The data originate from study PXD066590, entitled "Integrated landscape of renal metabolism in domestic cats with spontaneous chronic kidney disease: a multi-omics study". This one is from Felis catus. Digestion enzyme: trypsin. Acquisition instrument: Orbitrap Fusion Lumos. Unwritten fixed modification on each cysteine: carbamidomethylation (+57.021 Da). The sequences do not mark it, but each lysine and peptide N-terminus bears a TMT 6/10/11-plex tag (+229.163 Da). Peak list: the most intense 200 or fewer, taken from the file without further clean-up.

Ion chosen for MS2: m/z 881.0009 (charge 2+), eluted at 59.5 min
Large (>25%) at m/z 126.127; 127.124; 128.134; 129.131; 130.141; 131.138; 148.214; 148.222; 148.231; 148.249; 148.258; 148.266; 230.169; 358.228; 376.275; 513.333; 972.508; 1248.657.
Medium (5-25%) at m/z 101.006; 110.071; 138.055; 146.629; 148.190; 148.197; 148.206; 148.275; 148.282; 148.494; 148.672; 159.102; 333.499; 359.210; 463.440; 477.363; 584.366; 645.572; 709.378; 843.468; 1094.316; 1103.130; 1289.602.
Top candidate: QISEGVEYIHK, confident, 99%
PTMs: only the fixed ones
Chemical formula: C74[13C]8H131N17[15N]2O23
Calculated monoisotopic mass: 1759.9874 Da
Precursor error: -0.1 ppm
Explained intensity: 50%
Organism: Felis catus
Labelled peaks: 110.071: imm. H, 126.127: reporter, 127.124: reporter, 128.134: reporter, 129.131: reporter, 130.141: reporter, 131.138: reporter, 230.169: cleaved tag, 358.228: b1, 376.275: y1, 513.333: y2, 843.468: b6, 972.508: b7, 1248.657: b9